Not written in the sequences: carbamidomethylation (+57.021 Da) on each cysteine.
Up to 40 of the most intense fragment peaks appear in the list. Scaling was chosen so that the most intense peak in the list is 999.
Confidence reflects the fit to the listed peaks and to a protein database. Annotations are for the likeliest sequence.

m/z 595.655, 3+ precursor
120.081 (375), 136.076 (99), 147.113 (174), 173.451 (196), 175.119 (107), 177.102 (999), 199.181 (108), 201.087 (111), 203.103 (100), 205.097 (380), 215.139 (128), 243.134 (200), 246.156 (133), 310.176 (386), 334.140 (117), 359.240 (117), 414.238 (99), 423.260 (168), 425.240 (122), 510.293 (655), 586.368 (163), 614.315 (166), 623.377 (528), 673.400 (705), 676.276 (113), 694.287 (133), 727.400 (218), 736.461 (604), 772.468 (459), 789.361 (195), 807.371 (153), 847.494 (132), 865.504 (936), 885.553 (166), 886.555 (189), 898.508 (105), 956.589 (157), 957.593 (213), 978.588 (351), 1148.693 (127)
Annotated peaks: 177.10 (a2) | 865.50 (y7) | 510.29 (y4) | 736.46 (y6) | 623.38 (y5) | 310.18 (y2) | 205.10 (b2) | 120.08 (imm. F) | 978.59 (y8) | 243.13 (int(IE)) | 789.36 (b8-H2O) | 147.11 (y1) | 423.26 (y3) | 807.37 (b8) | 694.29 (b7) | 847.49 (y7-H2O) | 215.14 (int(IE-CO)) | 1148.69 (y10) | 334.14 (b3) | 676.28 (b7-H2O) | 201.09 (int(EA)) | 136.08 (imm. Y)
Candidate sequences: {"GFEAMTGLIELISLYK": 0.99}
Formula: C83H133N17O24S; Monoisotopic mass: 1783.9430 Da; Share of listed intensity explained: 67%; Backbone bonds with an ion: 12 of 15; Neutral mass: 1783.943 Da
Likely also present: TEQALALVALVSNILAR, charge 3, m/z 594.69; its peaks: 175.12 (y1) | 246.16 (y2) | 359.24 (y3) | 586.37 (y5) | 614.32 (b6) | 673.40 (y6) | 727.40 (b7) | 772.47 (y7) | 885.55 (y8) | 956.59 (y9)

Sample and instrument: The study's record names Sulfurospirillum multivorans and Sulfurospirillum cavolei NBRC 109482. Experimental condition: material: cells; extract: crude extract, short SDS gel cleanup. The proteins were cleaved with trypsin. Note that the data were acquired on Orbitrap Fusion with HCD fragmentation.